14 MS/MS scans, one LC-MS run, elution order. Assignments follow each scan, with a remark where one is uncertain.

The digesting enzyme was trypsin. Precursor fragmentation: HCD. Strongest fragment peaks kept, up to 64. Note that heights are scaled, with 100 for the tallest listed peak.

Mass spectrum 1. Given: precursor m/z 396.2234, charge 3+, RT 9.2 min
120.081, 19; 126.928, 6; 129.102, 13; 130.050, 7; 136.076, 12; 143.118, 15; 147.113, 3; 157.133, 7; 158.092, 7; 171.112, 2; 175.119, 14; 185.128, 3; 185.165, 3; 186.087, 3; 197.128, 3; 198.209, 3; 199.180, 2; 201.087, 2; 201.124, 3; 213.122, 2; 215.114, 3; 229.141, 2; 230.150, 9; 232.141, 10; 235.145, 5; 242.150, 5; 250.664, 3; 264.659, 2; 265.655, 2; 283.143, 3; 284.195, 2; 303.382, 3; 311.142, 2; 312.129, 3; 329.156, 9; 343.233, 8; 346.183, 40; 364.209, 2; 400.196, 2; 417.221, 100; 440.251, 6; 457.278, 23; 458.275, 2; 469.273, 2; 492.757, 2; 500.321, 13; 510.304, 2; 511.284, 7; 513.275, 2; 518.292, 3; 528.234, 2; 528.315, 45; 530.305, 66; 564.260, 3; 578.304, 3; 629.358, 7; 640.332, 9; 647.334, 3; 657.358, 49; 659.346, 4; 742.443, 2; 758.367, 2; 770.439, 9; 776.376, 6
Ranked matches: {"SK[Methyl]LNAELANGR": "probable, 85%"}
Modified residues: methylation on K2
Peak identities: 157.133 -> int. LA-CO, 158.092 -> y1-NH3, 175.119 -> y1, 185.128 -> int. LA, 186.087 -> int. NA, 201.087 -> int. AE, 213.122 -> b2-NH3, 215.114 -> y2-NH3, 229.141 -> b4++, 230.150 -> b2, 232.141 -> y2, 264.659 -> b5++, 265.655 -> y5++, 329.156 -> y3-NH3, 343.233 -> b3, 346.183 -> y3, 400.196 -> y4-NH3, 417.221 -> y4, 440.251 -> b4-NH3, 457.278 -> b4, 500.321 -> a5, 510.304 -> b5-H2O, 511.284 -> b5-NH3, 513.275 -> y5-NH3, 528.315 -> b5, 530.305 -> y5, 629.358 -> a6, 640.332 -> b6-NH3, 657.358 -> b6, 659.346 -> y6, 742.443 -> a7, 770.439 -> b7

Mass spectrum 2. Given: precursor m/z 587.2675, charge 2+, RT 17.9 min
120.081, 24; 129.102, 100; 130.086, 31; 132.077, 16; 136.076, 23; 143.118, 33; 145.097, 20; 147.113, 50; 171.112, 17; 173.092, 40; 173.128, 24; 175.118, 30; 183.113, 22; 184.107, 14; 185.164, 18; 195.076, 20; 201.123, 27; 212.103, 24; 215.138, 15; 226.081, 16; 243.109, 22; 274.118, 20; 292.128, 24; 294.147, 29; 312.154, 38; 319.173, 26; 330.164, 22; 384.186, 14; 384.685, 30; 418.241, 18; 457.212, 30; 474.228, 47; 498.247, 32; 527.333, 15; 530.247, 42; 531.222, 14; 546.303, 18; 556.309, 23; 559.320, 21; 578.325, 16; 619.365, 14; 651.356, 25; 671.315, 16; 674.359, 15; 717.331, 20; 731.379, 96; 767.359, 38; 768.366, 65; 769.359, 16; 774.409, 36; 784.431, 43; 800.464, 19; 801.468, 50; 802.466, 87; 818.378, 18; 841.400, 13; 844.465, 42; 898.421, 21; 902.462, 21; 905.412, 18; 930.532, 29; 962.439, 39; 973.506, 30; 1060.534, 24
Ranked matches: {"NPGSTM[Dioxidation]FIM[Oxidation]K": "probable, 85%"}
Modified residues: dioxidation on M6 and oxidation on M9
Peak identities: 120.081 -> F immonium, 129.102 -> y1-H2O, 130.086 -> y1-NH3, 147.113 -> y1, 184.107 -> a2, 195.076 -> b2-NH3, 212.103 -> b2, 294.147 -> y2, 498.247 -> y9-CH4SO++, 530.247 -> y9++, 717.331 -> y5, 818.378 -> y6, 905.412 -> y7, 962.439 -> y8

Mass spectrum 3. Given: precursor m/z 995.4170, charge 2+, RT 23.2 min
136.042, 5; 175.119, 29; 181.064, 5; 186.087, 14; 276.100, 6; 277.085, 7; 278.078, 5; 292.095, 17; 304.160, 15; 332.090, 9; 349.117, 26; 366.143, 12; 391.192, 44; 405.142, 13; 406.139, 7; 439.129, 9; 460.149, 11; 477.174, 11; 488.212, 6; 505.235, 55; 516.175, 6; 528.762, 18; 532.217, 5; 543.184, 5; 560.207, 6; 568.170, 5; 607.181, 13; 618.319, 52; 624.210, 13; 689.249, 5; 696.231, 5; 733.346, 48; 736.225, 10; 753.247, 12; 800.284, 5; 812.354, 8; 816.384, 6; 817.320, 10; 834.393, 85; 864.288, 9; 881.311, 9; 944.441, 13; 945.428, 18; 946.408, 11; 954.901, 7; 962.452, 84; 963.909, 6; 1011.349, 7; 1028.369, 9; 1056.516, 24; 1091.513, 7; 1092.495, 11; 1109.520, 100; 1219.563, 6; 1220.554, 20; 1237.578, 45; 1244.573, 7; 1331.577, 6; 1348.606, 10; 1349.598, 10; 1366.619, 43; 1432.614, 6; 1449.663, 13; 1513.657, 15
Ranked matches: {"ANM[Dioxidation]QM[Oxidation]EQFQTDLNSER": "probable, 90%"}
Modified residues: dioxidation on M3 and oxidation on M5
Peak identities: 175.119 -> y1, 186.087 -> b2, 276.100 -> int. QM[Oxidation], 277.085 -> int. M[Oxidation]E, 278.078 -> int. NM[Dioxidation], 292.095 -> int. M[Dioxidation]Q, 304.160 -> y2, 332.090 -> b3-NH3, 349.117 -> b3, 391.192 -> y3, 405.142 -> int. QM[Oxidation]E, 406.139 -> int. NM[Dioxidation]Q, 439.129 -> int. M[Dioxidation]QM[Oxidation], 460.149 -> b4-NH3, 477.174 -> b4, 488.212 -> y4-NH3, 505.235 -> y4, 568.170 -> int. M[Dioxidation]QM[Oxidation]E, 607.181 -> b5-NH3, 618.319 -> y5, 624.210 -> b5, 733.346 -> y6, 736.225 -> b6-NH3, 753.247 -> b6, 812.354 -> y13-H2O++, 816.384 -> y7-H2O, 834.393 -> y7, 864.288 -> b7-NH3, 881.311 -> b7, 944.441 -> y8-H2O, 945.428 -> y8-NH3, 962.452 -> y8, 1011.349 -> b8-NH3, 1091.513 -> y9-H2O, 1092.495 -> y9-NH3, 1109.520 -> y9, 1219.563 -> y10-H2O, 1220.554 -> y10-NH3, 1237.578 -> y10, 1348.606 -> y11-H2O, 1349.598 -> y11-NH3, 1366.619 -> y11, 1449.663 -> y12-CH4SO, 1513.657 -> y12

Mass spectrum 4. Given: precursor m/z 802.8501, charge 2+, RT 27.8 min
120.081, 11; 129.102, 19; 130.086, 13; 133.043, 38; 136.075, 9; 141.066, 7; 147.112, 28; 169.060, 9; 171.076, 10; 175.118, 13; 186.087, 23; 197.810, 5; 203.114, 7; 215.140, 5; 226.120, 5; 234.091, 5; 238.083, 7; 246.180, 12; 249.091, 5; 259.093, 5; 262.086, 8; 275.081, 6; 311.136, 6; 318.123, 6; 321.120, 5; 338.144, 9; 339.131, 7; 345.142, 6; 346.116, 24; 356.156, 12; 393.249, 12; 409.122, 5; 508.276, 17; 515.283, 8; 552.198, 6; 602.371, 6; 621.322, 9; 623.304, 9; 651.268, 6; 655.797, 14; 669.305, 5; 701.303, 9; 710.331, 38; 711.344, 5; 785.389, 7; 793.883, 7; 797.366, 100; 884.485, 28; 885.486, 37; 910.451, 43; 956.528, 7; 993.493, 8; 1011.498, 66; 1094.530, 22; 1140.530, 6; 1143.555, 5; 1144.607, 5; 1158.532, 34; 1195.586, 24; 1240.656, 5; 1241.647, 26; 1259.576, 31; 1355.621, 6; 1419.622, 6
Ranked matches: {"ANC[Carbamidomethyl]TM[Oxidation]TLSSDDFVK": "likely, 75%"}
Peak identities: 120.081 -> F immonium, 129.102 -> y1-H2O, 130.086 -> y1-NH3, 133.043 -> C(cam) immonium, 147.112 -> y1, 169.060 -> b2-NH3, 186.087 -> b2, 215.140 -> int. TL, 234.091 -> int. C[Carbamidomethyl]T-CO, 246.180 -> y2, 249.091 -> int. TM[Oxidation], 262.086 -> int. C[Carbamidomethyl]T, 275.081 -> int. NC[Carbamidomethyl], 318.123 -> a3, 346.116 -> b3, 393.249 -> y3, 409.122 -> int. C[Carbamidomethyl]TM[Oxidation], 508.276 -> y4, 623.304 -> y5, 701.303 -> y12-H2O++, 710.331 -> y6, 797.366 -> y7, 910.451 -> y8, 993.493 -> y9-H2O, 1011.498 -> y9, 1094.530 -> y10-CH4SO, 1140.530 -> y10-H2O, 1158.532 -> y10, 1195.586 -> y11-CH4SO, 1259.576 -> y11, 1419.622 -> y12

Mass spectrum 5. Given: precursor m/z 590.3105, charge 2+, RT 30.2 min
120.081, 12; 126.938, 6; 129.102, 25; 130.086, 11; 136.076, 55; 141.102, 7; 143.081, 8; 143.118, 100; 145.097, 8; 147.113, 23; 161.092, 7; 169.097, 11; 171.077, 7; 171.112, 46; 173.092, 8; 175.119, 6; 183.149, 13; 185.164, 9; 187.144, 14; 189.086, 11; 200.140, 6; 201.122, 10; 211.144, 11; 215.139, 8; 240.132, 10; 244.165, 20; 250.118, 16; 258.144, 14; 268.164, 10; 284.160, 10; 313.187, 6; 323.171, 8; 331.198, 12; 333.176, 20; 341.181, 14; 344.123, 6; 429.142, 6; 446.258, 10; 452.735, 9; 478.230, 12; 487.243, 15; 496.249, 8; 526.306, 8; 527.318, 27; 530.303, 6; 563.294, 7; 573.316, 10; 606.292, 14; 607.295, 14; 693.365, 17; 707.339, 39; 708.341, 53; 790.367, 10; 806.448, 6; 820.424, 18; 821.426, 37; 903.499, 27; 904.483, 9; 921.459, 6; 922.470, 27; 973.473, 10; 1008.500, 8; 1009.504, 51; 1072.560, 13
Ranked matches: {"GLSTLTC[Carbamidomethyl]IGEK via the M+1 peak": "confident, 99%"}
Modified residues: carbamidomethylation on C7
Peak identities: 129.102 -> y1-H2O, 130.086 -> y1-NH3, 143.118 -> a2, 147.113 -> y1, 171.112 -> b2, 240.132 -> b3-H2O, 258.144 -> b3, 333.176 -> y3, 341.181 -> b4-H2O, 446.258 -> y4, 573.316 -> b6, 606.292 -> y5, 607.295 -> y5 iso1, 707.339 -> y6, 708.341 -> y6 iso1, 820.424 -> y7, 821.426 -> y7 iso1, 921.459 -> y8, 922.470 -> y8 iso1, 1008.500 -> y9, 1009.504 -> y9 iso1

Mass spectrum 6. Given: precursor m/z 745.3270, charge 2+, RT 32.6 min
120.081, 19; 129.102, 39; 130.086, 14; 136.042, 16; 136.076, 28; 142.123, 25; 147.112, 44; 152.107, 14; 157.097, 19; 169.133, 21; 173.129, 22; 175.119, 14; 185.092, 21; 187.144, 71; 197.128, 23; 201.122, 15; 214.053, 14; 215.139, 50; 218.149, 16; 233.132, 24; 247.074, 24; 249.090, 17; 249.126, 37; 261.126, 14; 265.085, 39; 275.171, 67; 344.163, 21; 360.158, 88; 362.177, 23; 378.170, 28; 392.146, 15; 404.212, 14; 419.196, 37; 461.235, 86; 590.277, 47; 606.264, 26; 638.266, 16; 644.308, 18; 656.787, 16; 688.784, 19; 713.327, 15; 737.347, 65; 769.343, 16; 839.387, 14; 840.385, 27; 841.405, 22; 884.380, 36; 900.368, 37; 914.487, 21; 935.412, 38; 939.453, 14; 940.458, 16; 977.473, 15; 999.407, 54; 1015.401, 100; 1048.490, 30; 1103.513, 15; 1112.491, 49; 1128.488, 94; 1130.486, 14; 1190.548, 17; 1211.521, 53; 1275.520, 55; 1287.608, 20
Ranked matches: {"LTM[Oxidation]LDM[Dioxidation]FEGEGAK": "probable, 90%"}
Modified residues: oxidation on M3 and dioxidation on M6
Peak identities: 120.081 -> F immonium, 129.102 -> y1-H2O, 130.086 -> y1-NH3, 147.112 -> y1, 187.144 -> a2, 197.128 -> b2-H2O, 201.122 -> y2-NH3, 215.139 -> b2, 218.149 -> y2, 233.132 -> int. M[Oxidation]L-CO, 249.090 -> int. TM[Oxidation], 261.126 -> int. M[Oxidation]L, 275.171 -> y3, 344.163 -> b3-H2O, 362.177 -> b3, 392.146 -> int. LDM[Dioxidation], 404.212 -> y4, 461.235 -> y5, 590.277 -> b5, 606.264 -> y11-CH4SO++, 638.266 -> y11++, 656.787 -> y12-CH4SO++, 688.784 -> y12++, 713.327 -> precursor-CH4SO++, 737.347 -> y7, 900.368 -> b7, 1015.401 -> y9, 1128.488 -> y10, 1211.521 -> y11-CH4SO, 1275.520 -> y11

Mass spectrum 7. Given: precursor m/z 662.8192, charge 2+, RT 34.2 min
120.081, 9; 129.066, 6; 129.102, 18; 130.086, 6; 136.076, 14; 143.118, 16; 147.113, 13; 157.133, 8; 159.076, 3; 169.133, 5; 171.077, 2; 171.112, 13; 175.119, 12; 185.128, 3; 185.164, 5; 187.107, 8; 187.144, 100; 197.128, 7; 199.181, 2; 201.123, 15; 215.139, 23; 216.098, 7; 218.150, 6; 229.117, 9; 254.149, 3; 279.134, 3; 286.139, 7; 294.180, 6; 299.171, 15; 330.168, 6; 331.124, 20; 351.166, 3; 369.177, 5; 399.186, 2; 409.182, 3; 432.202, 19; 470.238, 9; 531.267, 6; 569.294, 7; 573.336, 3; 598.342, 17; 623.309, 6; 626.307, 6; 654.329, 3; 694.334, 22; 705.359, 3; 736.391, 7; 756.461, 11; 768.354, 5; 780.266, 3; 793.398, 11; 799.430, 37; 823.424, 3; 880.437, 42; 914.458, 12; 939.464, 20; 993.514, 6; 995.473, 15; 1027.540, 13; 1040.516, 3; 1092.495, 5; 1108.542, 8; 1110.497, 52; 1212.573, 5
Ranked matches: {"TLDDGSLM[Dioxidation]EIAK": "probable, 90%"}
Modified residues: dioxidation on M8
Peak identities: 129.102 -> y1-H2O, 130.086 -> y1-NH3, 147.113 -> y1, 157.133 -> int. IA-CO, 185.128 -> int. IA, 187.144 -> a2, 197.128 -> b2-H2O, 201.123 -> y2-NH3, 215.139 -> b2, 218.150 -> y2, 229.117 -> int. LD, 330.168 -> b3, 623.309 -> y5, 736.391 -> y6, 823.424 -> y7, 880.437 -> y8, 995.473 -> y9, 1092.495 -> y10-H2O, 1110.497 -> y10

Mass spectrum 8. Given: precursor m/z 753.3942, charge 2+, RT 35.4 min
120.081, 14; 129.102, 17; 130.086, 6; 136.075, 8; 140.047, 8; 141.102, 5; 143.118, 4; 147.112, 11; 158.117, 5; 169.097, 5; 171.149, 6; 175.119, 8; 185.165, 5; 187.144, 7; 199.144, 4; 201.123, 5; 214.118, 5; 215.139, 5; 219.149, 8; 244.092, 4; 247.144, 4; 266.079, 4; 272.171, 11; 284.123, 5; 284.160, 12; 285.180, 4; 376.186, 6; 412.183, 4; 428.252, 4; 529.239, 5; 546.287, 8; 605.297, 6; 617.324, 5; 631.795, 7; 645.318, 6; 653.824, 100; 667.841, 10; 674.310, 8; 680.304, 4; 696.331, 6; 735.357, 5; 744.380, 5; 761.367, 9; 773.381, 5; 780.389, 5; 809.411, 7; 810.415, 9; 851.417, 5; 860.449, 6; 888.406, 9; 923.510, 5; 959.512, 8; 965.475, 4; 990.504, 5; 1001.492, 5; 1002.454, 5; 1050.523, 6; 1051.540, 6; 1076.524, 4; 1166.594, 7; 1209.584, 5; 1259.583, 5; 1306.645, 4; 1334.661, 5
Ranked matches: {"VVPPFNAYAPSGSAK via the M+1 peak": "confident, 99%"}
Modified residues: none
Peak identities: 120.081 -> F immonium, 129.102 -> y1-H2O, 130.086 -> y1-NH3, 136.075 -> Y immonium, 141.102 -> int. AP-CO, 147.112 -> y1, 169.097 -> int. AP, 171.149 -> a2, 199.144 -> b2, 201.123 -> y2-NH3, 546.287 -> y6, 605.297 -> y12++, 617.324 -> y7, 645.318 -> y13-NH3++, 653.824 -> y13++, 744.380 -> precursor-NH3++, 780.389 -> y8, 851.417 -> y9, 965.475 -> y10, 1209.584 -> y12, 1306.645 -> y13

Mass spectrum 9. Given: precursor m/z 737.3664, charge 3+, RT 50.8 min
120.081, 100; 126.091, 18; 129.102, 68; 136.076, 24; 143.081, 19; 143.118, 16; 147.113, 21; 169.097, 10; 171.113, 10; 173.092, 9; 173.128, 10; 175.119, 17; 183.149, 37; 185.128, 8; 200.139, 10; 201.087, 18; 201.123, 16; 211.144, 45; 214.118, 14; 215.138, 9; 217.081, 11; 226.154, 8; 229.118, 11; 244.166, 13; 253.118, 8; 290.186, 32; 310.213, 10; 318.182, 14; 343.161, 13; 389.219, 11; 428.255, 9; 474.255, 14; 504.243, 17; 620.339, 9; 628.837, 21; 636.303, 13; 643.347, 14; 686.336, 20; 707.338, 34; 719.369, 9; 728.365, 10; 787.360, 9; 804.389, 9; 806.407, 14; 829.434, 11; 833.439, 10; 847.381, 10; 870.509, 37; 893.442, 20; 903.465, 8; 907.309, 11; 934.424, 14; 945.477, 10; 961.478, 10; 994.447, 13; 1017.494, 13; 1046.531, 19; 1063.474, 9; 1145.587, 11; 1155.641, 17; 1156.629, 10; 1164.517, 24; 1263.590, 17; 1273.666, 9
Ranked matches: {"AAAEVNKEFGLDASVADNIM[Oxidation]K via the M+1 peak": "probable, 90%"}
Modified residues: oxidation on M20
Peak identities: 120.081 -> F immonium, 129.102 -> y1-H2O, 143.081 -> b2, 147.113 -> y1, 214.118 -> b3, 318.182 -> int. FGL, 343.161 -> b4, 389.219 -> y3-H2O, 504.243 -> y4-NH3, 636.303 -> y5, 707.338 -> y6, 806.407 -> y7, 893.442 -> y8, 1017.494 -> b10

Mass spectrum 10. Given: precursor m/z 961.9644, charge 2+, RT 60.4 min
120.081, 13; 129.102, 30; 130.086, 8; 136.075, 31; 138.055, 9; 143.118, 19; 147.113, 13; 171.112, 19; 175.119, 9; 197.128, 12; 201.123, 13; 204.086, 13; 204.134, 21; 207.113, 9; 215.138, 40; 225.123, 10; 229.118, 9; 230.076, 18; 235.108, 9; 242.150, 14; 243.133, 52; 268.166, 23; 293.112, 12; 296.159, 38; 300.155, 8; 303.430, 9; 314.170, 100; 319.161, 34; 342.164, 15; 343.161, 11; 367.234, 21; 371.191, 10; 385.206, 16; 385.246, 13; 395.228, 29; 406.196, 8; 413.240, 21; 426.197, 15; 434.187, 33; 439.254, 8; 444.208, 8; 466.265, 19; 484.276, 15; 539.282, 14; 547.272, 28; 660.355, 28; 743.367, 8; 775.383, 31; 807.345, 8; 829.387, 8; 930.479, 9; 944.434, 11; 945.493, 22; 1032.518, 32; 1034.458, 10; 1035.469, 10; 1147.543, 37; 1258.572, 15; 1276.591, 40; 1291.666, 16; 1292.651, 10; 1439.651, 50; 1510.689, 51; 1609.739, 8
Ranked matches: {"ELAVAYEDSGIDLLDN[Deamidated]GK": "confident, 99%"}
Modified residues: deamidation on N16
Peak identities: 129.102 -> y1-H2O, 130.086 -> y1-NH3, 136.075 -> Y immonium, 143.118 -> int. AV-CO, 147.113 -> y1, 171.112 -> int. AV, 201.123 -> int. ID-CO, 204.134 -> y2, 207.113 -> int. AY-CO, 215.138 -> a2, 225.123 -> b2-H2O, 229.118 -> int. ID, 235.108 -> int. AY, 242.150 -> int. AVA, 243.133 -> b2, 293.112 -> int. YE, 296.159 -> b3-H2O, 314.170 -> b3, 319.161 -> y3, 385.246 -> a4, 395.228 -> b4-H2O, 413.240 -> b4, 434.187 -> y4, 466.265 -> b5-H2O, 484.276 -> b5, 547.272 -> y5, 660.355 -> y6, 775.383 -> y7, 945.493 -> y9, 1032.518 -> y10, 1035.469 -> b10, 1147.543 -> y11, 1258.572 -> y12-H2O, 1276.591 -> y12, 1439.651 -> y13, 1510.689 -> y14

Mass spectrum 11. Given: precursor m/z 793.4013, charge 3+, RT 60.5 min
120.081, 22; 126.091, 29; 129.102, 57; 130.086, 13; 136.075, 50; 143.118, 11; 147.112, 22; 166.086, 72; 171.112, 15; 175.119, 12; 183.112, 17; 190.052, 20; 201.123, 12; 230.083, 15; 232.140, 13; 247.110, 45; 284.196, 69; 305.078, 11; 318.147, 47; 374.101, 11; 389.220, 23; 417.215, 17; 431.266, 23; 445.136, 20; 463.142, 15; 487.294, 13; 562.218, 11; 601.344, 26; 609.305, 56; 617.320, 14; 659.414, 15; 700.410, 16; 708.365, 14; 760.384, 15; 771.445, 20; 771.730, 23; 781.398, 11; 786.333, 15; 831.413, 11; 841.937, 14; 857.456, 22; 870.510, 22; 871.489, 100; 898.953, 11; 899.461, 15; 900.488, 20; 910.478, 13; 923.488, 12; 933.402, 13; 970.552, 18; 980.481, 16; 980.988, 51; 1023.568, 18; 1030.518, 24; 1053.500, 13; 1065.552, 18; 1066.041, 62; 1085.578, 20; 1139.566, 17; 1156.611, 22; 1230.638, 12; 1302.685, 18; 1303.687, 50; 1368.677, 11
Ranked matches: {"VM[Oxidation]AVYDSVKDITDSKVPAYMK via the M+2 peak": "probable, 90%"}
Modified residues: oxidation on M2
Peak identities: 129.102 -> y1-H2O, 130.086 -> y1-NH3, 136.075 -> Y immonium, 147.112 -> y1, 183.112 -> b2-CH4SO, 247.110 -> b2, 318.147 -> b3, 389.220 -> a4, 417.215 -> b4, 609.305 -> y5, 708.365 -> y6, 898.953 -> y16++, 899.461 -> y16++ iso1, 923.488 -> y8, 980.481 -> y17++, 980.988 -> y17++ iso1, 1065.552 -> y19++, 1139.566 -> y10

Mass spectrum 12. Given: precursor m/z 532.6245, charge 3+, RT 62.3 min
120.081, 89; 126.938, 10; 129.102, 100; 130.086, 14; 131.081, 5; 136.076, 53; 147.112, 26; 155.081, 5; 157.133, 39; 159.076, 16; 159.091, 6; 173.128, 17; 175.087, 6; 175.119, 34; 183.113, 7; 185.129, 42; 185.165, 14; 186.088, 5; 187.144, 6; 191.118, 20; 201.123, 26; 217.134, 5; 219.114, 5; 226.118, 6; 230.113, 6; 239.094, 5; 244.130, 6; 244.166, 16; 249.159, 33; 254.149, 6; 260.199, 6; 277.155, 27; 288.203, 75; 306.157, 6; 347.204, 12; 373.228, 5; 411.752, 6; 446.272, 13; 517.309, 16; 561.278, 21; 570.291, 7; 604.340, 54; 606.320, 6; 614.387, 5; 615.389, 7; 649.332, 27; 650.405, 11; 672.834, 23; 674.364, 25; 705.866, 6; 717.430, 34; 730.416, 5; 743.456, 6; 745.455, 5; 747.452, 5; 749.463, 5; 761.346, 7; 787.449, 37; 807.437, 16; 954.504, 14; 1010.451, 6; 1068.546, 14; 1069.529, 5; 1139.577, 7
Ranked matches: {"LALSAANFEFKDLR via the M+1 peak": "confident, 99%"}
Modified residues: none
Peak identities: 120.081 -> F immonium, 157.133 -> a2, 175.119 -> y1, 185.129 -> b2, 230.113 -> int. SAA, 288.203 -> y2, 570.291 -> y9++, 649.332 -> y11++, 705.866 -> y12++, 807.437 -> y6, 954.504 -> y7, 1068.546 -> y8, 1139.577 -> y9

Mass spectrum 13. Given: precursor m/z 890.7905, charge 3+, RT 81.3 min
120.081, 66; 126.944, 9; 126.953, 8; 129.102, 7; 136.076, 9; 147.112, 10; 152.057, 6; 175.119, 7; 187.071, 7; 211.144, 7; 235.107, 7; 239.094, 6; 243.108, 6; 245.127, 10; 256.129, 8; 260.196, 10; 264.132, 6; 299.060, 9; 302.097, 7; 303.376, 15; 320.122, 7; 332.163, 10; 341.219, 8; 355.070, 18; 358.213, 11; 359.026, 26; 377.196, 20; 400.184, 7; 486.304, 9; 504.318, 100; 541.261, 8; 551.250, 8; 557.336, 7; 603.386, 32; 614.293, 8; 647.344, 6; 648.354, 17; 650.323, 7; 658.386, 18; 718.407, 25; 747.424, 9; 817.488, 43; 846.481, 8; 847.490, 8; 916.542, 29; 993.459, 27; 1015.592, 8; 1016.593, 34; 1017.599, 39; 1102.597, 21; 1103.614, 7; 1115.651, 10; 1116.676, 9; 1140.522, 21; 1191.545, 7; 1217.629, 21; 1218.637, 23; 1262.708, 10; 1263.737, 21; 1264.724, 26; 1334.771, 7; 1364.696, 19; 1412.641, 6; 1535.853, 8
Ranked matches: {"STGSFAVENQLGIFDGEVVDVPFLK via the M+2 peak": "confident, 98%"}
Modified residues: none
Peak identities: 120.081 -> F immonium, 129.102 -> y1-H2O, 147.112 -> y1, 187.071 -> int. GE, 235.107 -> int. SF, 243.108 -> int. NQ, 245.127 -> int. PF, 260.196 -> y2, 302.097 -> int. DGE, 320.122 -> int. FDG, 358.213 -> int. PFL, 486.304 -> y4-H2O, 504.318 -> y4, 551.250 -> b6, 603.386 -> y5, 650.323 -> b7, 718.407 -> y6, 817.488 -> y7, 916.542 -> y8, 1102.597 -> y10, 1191.545 -> b12, 1217.629 -> y11, 1218.637 -> y11 iso1, 1364.696 -> y12

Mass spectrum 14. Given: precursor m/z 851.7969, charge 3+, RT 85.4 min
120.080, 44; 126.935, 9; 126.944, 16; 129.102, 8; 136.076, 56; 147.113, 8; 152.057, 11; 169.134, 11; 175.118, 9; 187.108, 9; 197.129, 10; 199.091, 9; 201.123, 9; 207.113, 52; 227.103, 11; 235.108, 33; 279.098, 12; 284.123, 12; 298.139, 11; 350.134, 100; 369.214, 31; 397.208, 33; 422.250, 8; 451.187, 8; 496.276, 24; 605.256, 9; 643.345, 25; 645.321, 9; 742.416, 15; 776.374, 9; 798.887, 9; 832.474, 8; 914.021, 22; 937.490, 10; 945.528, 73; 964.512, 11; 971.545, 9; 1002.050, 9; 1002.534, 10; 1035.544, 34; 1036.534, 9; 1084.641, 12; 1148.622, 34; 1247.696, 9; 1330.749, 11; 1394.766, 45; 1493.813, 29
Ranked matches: {"AYDVTLPEGIVFVIANSLVEM[Oxidation]KK via the M+1 peak": "confident, 99%"}
Modified residues: oxidation on M21
Peak identities: 120.080 -> F immonium, 129.102 -> y1-H2O, 136.076 -> Y immonium, 147.113 -> y1, 201.123 -> int. VT, 207.113 -> a2, 227.103 -> int. PE, 235.108 -> b2, 279.098 -> int. YD, 284.123 -> int. PEG, 350.134 -> b3, 397.208 -> int. LPEG, 422.250 -> y3, 496.276 -> int. PEGIV, 643.345 -> int. PEGIVF, 645.321 -> b6-H2O, 832.474 -> y15++, 945.528 -> y17++, 964.512 -> y8, 971.545 -> y9-CH4SO, 1002.050 -> y18++, 1035.544 -> y9, 1148.622 -> y10, 1247.696 -> y11, 1394.766 -> y12, 1493.813 -> y13